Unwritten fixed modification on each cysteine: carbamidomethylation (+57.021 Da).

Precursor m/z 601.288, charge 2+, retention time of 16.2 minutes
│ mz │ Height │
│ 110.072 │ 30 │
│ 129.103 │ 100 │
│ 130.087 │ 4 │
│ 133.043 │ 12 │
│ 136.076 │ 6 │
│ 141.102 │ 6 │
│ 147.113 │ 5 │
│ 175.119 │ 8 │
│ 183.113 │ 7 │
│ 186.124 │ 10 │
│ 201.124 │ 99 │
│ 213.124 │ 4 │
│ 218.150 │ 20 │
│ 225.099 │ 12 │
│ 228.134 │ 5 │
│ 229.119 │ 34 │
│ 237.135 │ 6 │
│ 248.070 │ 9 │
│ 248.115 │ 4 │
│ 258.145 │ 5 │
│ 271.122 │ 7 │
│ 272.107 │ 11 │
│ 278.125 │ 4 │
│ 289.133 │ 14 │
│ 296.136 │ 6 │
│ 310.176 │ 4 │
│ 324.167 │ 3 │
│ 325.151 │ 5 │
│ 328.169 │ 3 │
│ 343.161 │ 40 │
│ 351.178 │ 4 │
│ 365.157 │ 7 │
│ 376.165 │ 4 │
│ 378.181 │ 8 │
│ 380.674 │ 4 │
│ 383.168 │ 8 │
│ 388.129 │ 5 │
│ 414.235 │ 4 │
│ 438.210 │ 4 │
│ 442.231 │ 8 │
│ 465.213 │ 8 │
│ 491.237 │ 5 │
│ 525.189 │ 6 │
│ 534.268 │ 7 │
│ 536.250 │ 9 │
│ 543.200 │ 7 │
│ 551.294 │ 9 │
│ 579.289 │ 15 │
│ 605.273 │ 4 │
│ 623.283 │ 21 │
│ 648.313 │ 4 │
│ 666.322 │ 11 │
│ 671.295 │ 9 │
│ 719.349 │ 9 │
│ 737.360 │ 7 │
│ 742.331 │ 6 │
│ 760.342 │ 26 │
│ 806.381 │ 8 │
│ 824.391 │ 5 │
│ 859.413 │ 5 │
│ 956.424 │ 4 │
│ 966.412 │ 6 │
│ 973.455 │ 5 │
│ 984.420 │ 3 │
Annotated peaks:
| m/z | ion |
|---|---|
| 218.150 | y_2 |
| 378.181 | y_3 |
| 465.213 | y_4 |
| 536.250 | y_5 |
| 623.283 | y_6 |
| 760.342 | y_7 |
| 380.674 | y_7++ |
| 859.413 | y_8 |
| 973.455 | y_9 |
| 229.119 | b_2 |
| 343.161 | b_3 |
| 442.231 | b_4 |
| 579.289 | b_5 |
| 666.322 | b_6 |
| 737.360 | b_7 |
| 824.391 | b_8 |
| 984.420 | b_9 |
| 605.273 | y_6-H2O |
| 742.331 | y_7-H2O |
| 956.424 | y_9-NH3 |
| 325.151 | b_3-H2O |
| 648.313 | b_6-H2O |
| 719.349 | b_7-H2O |
| 806.381 | b_8-H2O |
| 966.412 | b_9-H2O |
| 201.124 | a_2 |
| 414.235 | a_4 |
| 551.294 | a_5 |
| 225.099 | internal HS |
| 228.134 | internal LN |
| 237.135 | internal VH |
| 248.070 | internal SC |
| 278.125 | internal HSA-H2O |
| 289.133 | internal CK |
| 296.136 | internal HSA |
| 324.167 | internal VHS |
| 351.178 | internal NVH |
| 376.165 | internal SCK |
| 383.168 | internal HSAS |
| 438.210 | internal NVHS |
| 110.072 | H immonium |
| 133.043 | C(cam) immonium |
Proposed sequence: DLNVHSASCKA (99%)
Modified residues: only the fixed ones | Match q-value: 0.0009 | Source protein: Chitinase-like protein 4 (Chil4, Q91Z98) | Protein's organism: Mus musculus | Order not shown by the fragments: D1-L2, K10-A11

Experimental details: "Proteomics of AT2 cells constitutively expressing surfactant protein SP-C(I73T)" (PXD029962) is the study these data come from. Sample source (organism): Mus musculus. Conditions of this sample: strain: C57BL/6J; material: isolated lung alveolar type 2 cells; genotype: wild type (WT/CreERT). Proteins were digested with trypsin. Instrument: Q Exactive HF, HCD.